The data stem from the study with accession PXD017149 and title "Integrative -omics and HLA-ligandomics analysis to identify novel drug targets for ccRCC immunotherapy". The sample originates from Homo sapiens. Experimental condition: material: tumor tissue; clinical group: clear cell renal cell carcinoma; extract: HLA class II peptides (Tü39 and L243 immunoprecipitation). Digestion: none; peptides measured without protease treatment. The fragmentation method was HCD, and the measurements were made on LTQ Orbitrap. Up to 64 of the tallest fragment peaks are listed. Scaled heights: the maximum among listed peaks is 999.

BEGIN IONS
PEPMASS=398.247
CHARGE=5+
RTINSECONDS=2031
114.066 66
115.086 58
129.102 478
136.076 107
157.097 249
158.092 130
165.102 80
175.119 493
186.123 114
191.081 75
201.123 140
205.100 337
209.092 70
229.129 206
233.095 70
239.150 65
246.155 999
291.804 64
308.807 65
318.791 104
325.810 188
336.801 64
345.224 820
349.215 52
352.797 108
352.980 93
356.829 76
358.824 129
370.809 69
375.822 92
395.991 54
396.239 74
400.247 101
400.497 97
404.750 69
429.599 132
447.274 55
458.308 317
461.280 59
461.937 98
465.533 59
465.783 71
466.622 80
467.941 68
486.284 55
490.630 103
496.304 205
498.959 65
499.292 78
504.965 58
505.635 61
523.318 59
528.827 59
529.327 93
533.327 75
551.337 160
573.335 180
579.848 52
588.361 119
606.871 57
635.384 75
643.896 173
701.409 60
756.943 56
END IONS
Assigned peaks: imm. Y = 136.076, y1-17 = 158.092, y1 = 175.119, internal KG = 186.123, y2-17 = 229.129, y2 = 246.155, y3 = 345.224, b6-17^2 = 404.750, b10^3 = 429.599, y4 = 458.308, b7-17^2 = 486.284, b8^2 = 551.337, y5 = 573.335, b9-17^2 = 606.871, b10-17^2 = 635.384, b10^2 = 643.896, b12-17^2 = 756.943
Sequence: KVRVWRYLKGKDLVAR [strong, 90%]
Formula: C92H155N29O20
Calculated mass: 1986.2003 Da
Cleavages seen: 7 of 15
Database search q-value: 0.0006
Source protein: Agrin (AGRN, O00468)
Species: Homo sapiens
Order not shown by the fragments: K1-L8, K9-G10